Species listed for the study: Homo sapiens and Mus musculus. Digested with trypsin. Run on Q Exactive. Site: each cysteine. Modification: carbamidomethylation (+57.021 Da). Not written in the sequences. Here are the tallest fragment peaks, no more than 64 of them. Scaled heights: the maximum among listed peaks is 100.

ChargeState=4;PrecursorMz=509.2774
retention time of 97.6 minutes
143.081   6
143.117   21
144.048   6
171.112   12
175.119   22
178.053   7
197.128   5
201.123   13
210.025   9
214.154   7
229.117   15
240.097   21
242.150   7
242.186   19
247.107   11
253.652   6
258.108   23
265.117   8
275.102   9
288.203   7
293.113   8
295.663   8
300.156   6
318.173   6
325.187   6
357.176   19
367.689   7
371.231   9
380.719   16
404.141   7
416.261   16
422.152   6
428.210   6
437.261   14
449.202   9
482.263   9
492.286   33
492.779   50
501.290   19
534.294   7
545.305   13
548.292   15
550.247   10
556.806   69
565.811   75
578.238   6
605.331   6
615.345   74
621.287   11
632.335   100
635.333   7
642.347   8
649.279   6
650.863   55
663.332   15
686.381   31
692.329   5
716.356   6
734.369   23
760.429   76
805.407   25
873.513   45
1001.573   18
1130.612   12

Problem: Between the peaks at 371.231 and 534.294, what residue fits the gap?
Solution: Gap 163.063: tyrosine (Y), residue mass 163.063.

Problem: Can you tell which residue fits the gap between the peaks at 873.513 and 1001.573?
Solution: The residue matching the gap of 128.060 is glutamine (Q), residue mass 128.059.

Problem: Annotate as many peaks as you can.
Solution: {"y1 +R": 175.119, "y2 +I": 288.203, "y3 +Q": 416.261, "y4 +E": 545.305, "y5 +S": 632.335, "y6 +K": 760.429, "y6²⁺": 380.719, "y7 +L": 873.513, "y7²⁺": 437.261, "y8 +Q": 1001.573, "y8²⁺": 501.290, "y9 +E": 1130.612, "y9²⁺": 565.811, "y10²⁺ +V": 615.345, "y11²⁺ +A": 650.863, "y12²⁺ +A": 686.381, "b2 +LK": 242.186, "b3 +E": 371.231, "b4 +Y": 534.294, "b5 +E": 663.332, "b6 +A": 734.369, "b6²⁺": 367.689, "b7 +A": 805.407, "y8-H2O²⁺": 492.286, "y8-NH3²⁺": 492.779, "y9-H2O²⁺": 556.806, "y11-NH3²⁺": 642.347, "b6-H2O": 716.356, "internal-AA": 143.081, "internal-AV-CO": 143.117, "internal-AV": 171.112, "internal-VE-CO": 201.123, "internal-QL-CO": 214.154, "internal-VE": 229.117, "internal-EQ-H2O": 240.097, "internal-QL": 242.150, "internal-EQ": 258.108, "internal-EY-CO": 265.117, "internal-EY-H2O": 275.102, "internal-EY": 293.113, "internal-AVE": 300.156, "internal-VEQ": 357.176, "internal-EYE-H2O": 404.141, "internal-EYE": 422.152, "internal-AVEQ": 428.210, "internal-KEYE": 550.247}

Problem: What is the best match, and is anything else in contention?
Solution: LKEYEAAVEQLKSEQIR
Confidence in the match: 99%

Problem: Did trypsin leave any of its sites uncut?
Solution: Count: 2. Location: after K2 and K12.

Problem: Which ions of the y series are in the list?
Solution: y1, y2, y3, y4, y5, y6, y7, y8, y9, y10, y11 and y12.

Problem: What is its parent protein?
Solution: ATPase family AAA domain-containing protein 3A (ATAD3A, Q9NVI7, Homo sapiens), residues 93 to 109; it is shared, with other genes numbering 2.